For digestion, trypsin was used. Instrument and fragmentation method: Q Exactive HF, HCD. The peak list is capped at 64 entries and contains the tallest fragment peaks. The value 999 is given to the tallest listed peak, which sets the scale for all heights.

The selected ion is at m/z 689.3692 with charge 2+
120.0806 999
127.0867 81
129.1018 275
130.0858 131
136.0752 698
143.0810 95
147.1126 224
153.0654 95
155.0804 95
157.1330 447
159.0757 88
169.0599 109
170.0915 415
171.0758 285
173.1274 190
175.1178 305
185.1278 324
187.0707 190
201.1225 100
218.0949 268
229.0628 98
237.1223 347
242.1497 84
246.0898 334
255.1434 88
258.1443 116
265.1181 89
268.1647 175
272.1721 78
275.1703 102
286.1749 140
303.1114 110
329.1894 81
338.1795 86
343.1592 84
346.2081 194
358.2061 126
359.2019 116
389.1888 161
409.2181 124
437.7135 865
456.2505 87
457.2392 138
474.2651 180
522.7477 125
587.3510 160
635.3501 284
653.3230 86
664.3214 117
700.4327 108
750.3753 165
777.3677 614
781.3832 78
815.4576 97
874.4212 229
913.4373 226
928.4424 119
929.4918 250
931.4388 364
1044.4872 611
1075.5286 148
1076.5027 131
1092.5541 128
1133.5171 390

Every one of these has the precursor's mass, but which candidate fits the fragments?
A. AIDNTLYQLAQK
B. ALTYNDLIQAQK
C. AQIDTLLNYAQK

Selected: B, ALTYNDLIQAQK. b and y ions that find a matching peak: 5 for A, 10 for B and 3 for C.

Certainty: 0.99
Peak assignments:
m/z 136.0752: imm. Y
m/z 157.1330: a2
m/z 185.1278: b2
m/z 129.1018: y1-H2O
m/z 147.1126: y1
m/z 346.2081: y3
m/z 474.2651: y4
m/z 268.1647: b3-H2O
m/z 587.3510: y5
m/z 1075.5286: y9-NH3
m/z 286.1749: b3
m/z 457.2392: y4-NH3
m/z 130.0858: y1-NH3
m/z 1092.5541: y9
m/z 258.1443: y2-NH3
m/z 700.4327: y6
m/z 275.1703: y2
m/z 815.4576: y7
m/z 456.2505: y8-H2O^2
m/z 343.1592: int. NDL